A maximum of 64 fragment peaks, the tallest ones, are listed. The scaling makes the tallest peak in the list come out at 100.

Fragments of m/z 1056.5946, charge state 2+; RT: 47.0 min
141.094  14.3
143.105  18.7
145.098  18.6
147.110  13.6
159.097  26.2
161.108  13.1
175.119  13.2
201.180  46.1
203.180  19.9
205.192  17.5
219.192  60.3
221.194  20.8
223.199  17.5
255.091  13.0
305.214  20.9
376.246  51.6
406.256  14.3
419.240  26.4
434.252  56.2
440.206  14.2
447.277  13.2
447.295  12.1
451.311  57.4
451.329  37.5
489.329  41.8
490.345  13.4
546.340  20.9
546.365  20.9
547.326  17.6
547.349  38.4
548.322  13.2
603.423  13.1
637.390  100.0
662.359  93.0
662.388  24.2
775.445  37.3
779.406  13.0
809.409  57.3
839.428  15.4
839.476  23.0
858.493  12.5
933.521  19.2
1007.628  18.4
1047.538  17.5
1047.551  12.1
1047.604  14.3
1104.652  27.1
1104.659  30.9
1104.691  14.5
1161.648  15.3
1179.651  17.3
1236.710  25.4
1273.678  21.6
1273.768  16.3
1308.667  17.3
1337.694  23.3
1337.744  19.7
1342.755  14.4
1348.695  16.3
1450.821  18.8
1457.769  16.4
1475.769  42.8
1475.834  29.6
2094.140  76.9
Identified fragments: {"y1+": 451.31, "y2+": 637.39, "y7+": 1179.65, "y8+": 1236.71, "y9+": 1337.74, "y10+": 1450.82, "b1+": 434.25, "b2+": 547.35, "b3+": 662.36, "b4+": 775.45, "b6+": 933.52, "b7+": 1047.55, "b11+": 1475.77, "y7-H2O+": 1161.65, "b5-H2O+": 858.49, "b10-H2O+": 1342.76, "b11-H2O+": 1457.77, "a1+": 406.26, "p-H2O++": 1047.60}
Putative peptide: [iTRAQ8plex]-ELDLTGNLLSDWK[iTRAQ8plex] (99%)
PTMs: an iTRAQ 8-plex tag on the N-terminus and an iTRAQ 8-plex tag on K13 | Elemental formula: C81[13C]14H154N22[15N]2O29 | Precursor error: +1.1 ppm | Order taken from the database: L8-D11

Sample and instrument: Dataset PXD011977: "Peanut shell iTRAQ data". Species of origin: Arachis hypogaea. Conditions of this sample: run type: fraction series; material: shell; extract: high-pH reversed-phase peptide fraction; itraq channels: mixed treatment conditions. Cleaved with trypsin. Run on TripleTOF 5600.